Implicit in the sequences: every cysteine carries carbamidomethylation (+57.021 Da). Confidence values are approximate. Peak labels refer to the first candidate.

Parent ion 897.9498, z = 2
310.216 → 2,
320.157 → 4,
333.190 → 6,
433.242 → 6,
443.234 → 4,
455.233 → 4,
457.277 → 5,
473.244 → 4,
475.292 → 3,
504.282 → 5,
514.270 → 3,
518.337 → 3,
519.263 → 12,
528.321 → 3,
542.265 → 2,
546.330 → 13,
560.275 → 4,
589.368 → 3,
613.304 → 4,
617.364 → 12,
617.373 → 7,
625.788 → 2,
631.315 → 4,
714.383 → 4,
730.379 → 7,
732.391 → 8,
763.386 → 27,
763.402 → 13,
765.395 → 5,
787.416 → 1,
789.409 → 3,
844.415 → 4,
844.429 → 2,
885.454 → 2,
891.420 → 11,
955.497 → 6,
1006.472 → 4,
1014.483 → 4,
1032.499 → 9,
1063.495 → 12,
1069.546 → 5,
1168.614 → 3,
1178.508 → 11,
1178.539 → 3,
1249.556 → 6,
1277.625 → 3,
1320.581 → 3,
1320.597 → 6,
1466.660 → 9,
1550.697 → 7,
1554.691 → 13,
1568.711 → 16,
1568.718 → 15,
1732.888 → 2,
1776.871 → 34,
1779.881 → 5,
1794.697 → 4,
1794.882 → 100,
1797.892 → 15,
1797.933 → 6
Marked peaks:
310.216 b3-H2O
320.157 internal TFA
333.190 y3
433.242 internal LTFA
457.277 b4-H2O
475.292 b4
519.263 y4
528.321 b5-H2O
546.330 b5
589.368 a6
617.364 b6
714.383 b7-H2O
732.391 b7
763.386 y6
789.409 b8
885.454 b9-H2O
1006.472 y8
1014.483 b10-H2O
1032.499 b10
1063.495 y9
1178.508 y10
1249.556 y11
1320.597 y12
1550.697 y14-H2O
1568.711 y14
1794.882 parent
Proposed peptide: LLTFAAN[Deamidated]GNEPFWSAR
Probability correct: 0.99
Competing matches: n/a
Elemental formula: C83H119N21O24
Calculated monoisotopic mass: 1793.8737 Da
Share of listed intensity explained: 57%
Bond coverage: 9 of 15
Observed mass: 1793.885 Da
Order not fixed by the main ion series: T3-F4, N9-E10, P11-F12, S14-R16

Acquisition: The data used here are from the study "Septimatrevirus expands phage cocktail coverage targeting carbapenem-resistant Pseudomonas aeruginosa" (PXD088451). The protein sample was treated with trypsin for digestion. Acquired on timsTOF HT.